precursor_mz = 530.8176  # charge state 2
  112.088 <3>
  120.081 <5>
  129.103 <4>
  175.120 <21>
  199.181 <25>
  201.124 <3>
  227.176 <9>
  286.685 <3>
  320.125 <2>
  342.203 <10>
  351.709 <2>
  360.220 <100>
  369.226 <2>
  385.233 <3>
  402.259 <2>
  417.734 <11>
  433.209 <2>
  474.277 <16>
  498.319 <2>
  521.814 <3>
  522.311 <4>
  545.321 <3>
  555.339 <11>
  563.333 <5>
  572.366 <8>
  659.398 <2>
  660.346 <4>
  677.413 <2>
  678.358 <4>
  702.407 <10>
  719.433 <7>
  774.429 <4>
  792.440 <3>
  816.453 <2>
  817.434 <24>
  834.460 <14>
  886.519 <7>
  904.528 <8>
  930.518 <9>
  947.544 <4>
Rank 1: LIDFGLARR (0.65); alternatively IIDFGLARR (0.35)
Fragment ions, taking the likeliest candidate: y1 at 175.120, y3 at 402.259, y5 at 572.366, y5^2 at 286.685, y6 at 719.433, y6^2 at 360.220, y7 at 834.460, y7^2 at 417.734, y8 at 947.544, y8^2 at 474.277, b2 at 227.176, b3 at 342.203, b8 at 886.519, y3-NH3 at 385.233, y4-NH3 at 498.319, y5-NH3 at 555.339, y6-NH3 at 702.407, y6-NH3^2 at 351.709, y7-H2O at 816.453, y7-NH3 at 817.434, y8-NH3 at 930.518, a2 at 199.181, parent-H2O^2 at 521.814, DFG internal at 320.125, IDFG internal at 433.209, immonium R-NH3 at 112.088, immonium F at 120.081, parent-H2O^2 13C at 522.311

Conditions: The specimen is from Homo sapiens. Proteins were cut into peptides with trypsin. Method used for fragmentation: HCD.